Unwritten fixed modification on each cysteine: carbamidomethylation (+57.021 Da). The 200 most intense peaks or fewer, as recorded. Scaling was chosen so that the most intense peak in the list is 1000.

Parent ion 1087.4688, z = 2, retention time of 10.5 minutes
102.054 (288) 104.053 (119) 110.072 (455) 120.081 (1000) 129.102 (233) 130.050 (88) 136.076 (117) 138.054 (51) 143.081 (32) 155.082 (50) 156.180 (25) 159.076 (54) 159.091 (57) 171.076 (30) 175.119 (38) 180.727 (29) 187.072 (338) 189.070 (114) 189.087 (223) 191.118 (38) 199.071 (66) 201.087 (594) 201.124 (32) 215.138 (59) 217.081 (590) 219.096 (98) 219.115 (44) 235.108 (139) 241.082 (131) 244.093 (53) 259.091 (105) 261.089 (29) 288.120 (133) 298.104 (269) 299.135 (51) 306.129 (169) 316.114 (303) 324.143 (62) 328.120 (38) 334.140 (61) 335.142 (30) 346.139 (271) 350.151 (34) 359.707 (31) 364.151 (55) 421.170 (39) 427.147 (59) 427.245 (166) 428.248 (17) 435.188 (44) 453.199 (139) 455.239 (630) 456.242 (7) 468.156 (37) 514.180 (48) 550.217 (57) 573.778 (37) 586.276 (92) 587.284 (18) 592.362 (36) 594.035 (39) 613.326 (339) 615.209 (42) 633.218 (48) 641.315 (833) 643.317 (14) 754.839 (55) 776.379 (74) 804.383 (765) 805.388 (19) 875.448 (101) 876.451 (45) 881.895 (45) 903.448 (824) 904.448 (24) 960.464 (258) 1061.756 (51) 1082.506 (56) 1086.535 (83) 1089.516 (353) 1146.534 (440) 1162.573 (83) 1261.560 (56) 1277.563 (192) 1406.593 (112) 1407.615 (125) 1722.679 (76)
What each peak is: 102.054 imm E | 104.053 imm M | 110.072 imm H | 120.081 imm F | 136.076 imm Y | 159.076 internal-GE-CO | 159.091 imm W | 187.072 internal-GE | 189.070 internal-GM | 189.087 internal-SE-CO | 191.118 a2 | 199.071 internal-SE-H2O | 201.087 y2-H2O | 217.081 internal-SE | 219.096 y2 | 219.115 b2 | 235.108 internal-FS | 241.082 internal-EE-H2O | 244.093 internal-GEG | 259.091 internal-EE | 261.089 internal-ME | 288.120 y3-H2O | 298.104 internal-EEG-H2O | 306.129 y3 | 316.114 internal-EEG | 324.143 internal-HW | 334.140 internal-GEF | 335.142 internal-GEF 13C | 346.139 internal-EFS-H2O | 350.151 internal-WY | 364.151 internal-EFS | 421.170 internal-GEFS | 427.245 a4 | 428.248 a4 13C | 435.188 y4-H2O | 453.199 y4 | 455.239 b4 | 456.242 b4 13C | 573.778 b10++ | 586.276 internal-VHWY | 587.284 internal-VHWY 13C | 613.326 a5 | 641.315 b5 | 804.383 b6 | 805.388 b6 13C | 875.448 a7 | 876.451 a7 13C | 903.448 b7 | 904.448 b7 13C | 960.464 b8 | 1089.516 b9 | 1146.534 b10 | 1277.563 b11 | 1406.593 b12
Best hit: AFVHWYVGEGMEEGEFSEA (confidence 99%)
Mods: none
Monoisotopic mass: 2172.9099 Da
Mass error: +6.1 ppm
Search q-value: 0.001
Order not shown by the fragments: A1-F2, V3-H4, E13-E15, E18-A19

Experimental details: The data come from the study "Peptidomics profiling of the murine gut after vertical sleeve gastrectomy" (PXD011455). The origin of the sample is Mus musculus. Sample details: extract: 80% acetonitrile supernatant, HLB solid phase extraction, reduced and alkylated peptides. No protease step here; the peptides were measured undigested. The mass spectrometer was Q Exactive.